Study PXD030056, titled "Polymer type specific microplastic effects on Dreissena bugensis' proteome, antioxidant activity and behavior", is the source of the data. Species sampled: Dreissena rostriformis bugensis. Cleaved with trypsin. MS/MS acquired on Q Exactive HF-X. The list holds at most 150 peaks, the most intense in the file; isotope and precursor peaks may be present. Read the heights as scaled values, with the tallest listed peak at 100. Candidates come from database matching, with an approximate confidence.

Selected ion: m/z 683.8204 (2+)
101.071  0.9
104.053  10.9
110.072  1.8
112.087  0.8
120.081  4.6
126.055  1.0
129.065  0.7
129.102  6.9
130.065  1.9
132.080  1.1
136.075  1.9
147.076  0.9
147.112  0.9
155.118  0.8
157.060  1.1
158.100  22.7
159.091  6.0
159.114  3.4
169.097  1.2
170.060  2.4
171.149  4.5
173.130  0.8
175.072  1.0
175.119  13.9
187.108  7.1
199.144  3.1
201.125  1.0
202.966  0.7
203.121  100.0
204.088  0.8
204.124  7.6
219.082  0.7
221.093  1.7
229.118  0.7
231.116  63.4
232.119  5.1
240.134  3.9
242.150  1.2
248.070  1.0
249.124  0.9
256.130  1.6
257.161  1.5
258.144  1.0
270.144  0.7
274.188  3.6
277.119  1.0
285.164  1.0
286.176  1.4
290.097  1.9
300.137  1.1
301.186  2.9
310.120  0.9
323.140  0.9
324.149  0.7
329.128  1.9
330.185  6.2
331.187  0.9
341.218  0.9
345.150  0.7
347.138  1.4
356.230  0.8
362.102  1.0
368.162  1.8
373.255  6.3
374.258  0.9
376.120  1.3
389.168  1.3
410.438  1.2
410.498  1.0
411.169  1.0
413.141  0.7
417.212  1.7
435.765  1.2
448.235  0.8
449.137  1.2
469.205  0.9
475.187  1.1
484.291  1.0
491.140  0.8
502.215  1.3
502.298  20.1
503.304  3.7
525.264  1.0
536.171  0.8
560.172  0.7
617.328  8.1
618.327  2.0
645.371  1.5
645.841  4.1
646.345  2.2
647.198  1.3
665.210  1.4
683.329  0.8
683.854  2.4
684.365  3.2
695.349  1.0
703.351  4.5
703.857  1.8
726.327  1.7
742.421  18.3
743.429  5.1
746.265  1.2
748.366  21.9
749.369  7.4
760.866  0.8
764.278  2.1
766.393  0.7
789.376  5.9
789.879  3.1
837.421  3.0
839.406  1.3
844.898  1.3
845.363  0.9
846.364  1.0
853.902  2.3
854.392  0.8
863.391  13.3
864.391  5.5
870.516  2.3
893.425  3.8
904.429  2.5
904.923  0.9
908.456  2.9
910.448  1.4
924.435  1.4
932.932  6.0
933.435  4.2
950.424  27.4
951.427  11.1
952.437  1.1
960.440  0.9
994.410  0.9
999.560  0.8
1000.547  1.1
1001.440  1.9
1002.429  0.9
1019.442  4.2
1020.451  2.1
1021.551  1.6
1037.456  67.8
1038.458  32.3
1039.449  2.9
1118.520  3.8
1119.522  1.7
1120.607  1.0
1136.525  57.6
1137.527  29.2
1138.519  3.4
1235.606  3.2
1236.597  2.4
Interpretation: MVVSSDMDEVVR
Certainty: almost certain
Modified residues: none
Elemental formula: C55H95N15O21S2
Mass error: -0.4 ppm
Explained intensity: 73%
Bonds covered: 10 of 11
Source protein: PDZ domain-containing protein (DPMN_010109, A0A9D4S0R2)
Observed mass: 1365.626 Da
Assigned peaks:
mz,ion
104.053,imm. M
112.087,imm. R-NH3
147.076,SS-CO internal
157.060,SS-H2O internal
159.114,VS-CO internal
169.097,VS-H2O internal
171.149,VV-CO internal
175.072,SS internal
175.119,y1
187.108,VS internal
199.144,VV internal
201.125,EV-CO internal
203.121,a2
204.124,a2 isotope
229.118,EV internal
231.116,b2
232.119,b2 isotope
257.161,y2-NH3
274.188,y2
286.176,VVS internal
290.097,SSD internal
330.185,b3
331.187,b3 isotope
356.230,y3-NH3
362.102,DMD internal
373.255,y3
374.258,y3 isotope
376.120,MDE internal
389.168,VSSD internal
417.212,b4
449.137,SDMD internal
475.187,MDEV internal
484.291,y4-H2O
502.298,y4
503.304,y4 isotope
617.328,y5
618.327,y5 isotope
748.366,y6
749.369,y6 isotope
846.364,y7-NH3
863.391,y7
864.391,y7 isotope
950.424,y8
951.427,y8 isotope
952.437,y8 2nd isotope
1019.442,y9-H2O
1020.451,y9-H2O isotope
1037.456,y9
1038.458,y9 isotope
1118.520,y10-H2O
1119.522,y10-H2O isotope
1136.525,y10
1137.527,y10 isotope